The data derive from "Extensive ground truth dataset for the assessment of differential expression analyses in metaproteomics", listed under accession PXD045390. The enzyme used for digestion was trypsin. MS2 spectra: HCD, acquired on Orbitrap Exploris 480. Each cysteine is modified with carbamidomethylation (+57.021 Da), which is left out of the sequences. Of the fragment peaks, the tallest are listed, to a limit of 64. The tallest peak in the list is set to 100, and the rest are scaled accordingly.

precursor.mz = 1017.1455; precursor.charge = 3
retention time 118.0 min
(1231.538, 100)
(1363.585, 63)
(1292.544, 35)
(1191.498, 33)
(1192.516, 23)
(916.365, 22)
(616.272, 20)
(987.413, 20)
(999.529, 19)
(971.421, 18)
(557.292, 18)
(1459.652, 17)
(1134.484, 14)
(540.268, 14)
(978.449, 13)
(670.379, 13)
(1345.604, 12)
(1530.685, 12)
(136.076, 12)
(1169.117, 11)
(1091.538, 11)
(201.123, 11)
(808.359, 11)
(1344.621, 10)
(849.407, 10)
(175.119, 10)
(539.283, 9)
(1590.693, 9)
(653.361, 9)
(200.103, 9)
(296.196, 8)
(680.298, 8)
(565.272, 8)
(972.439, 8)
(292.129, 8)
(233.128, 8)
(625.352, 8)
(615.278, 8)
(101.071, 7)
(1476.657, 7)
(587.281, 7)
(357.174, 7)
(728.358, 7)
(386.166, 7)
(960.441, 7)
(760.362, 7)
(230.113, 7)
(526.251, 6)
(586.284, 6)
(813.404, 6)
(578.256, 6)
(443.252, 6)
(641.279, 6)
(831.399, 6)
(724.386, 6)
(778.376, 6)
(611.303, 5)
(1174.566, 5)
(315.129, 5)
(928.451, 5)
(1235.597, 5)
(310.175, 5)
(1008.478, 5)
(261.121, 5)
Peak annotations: 175.119 -> y1+; 565.272 -> y4+; 680.298 -> y5+; 808.359 -> y6+; 971.421 -> y7+; 1134.484 -> y8+; 1231.538 -> y9+; 616.272 -> y9++; 1344.621 -> y10+; 1459.652 -> y11+; 1530.685 -> y12+; 578.256 -> b5+; 778.376 -> b7+; 849.407 -> b8+; 978.449 -> b9+; 1091.538 -> b10+; 760.362 -> b7-H2O+; 831.399 -> b8-H2O+; 960.441 -> b9-H2O+; 1174.566 -> b11-H2O+; 315.129 -> int. QAD; 386.166 -> int. AQAD; 101.071 -> Q immonium; 136.076 -> Y immonium
Possible peptides:
1) ASYQQSLAEITQAQADLPYYQDQFDR, leaning, 70%
2) ASYQQSLAEITQAQADIPYYQDQFDR, doubtful, 25%
Neutral mass: 3048.415 Da
Probable second peptide in the scan: ISLENIATGFAGSMDTDYK [z=2] - 201.123 -> b2+; 310.175 -> y2+; 443.252 -> b4+; 526.251 -> y4+; 557.292 -> b5+; 641.279 -> y5+; 670.379 -> b6+; 916.365 -> y8+; 987.413 -> y9+; 1191.498 -> y11+; 1292.544 -> y12+; 1363.585 -> y13+; 1476.657 -> y14+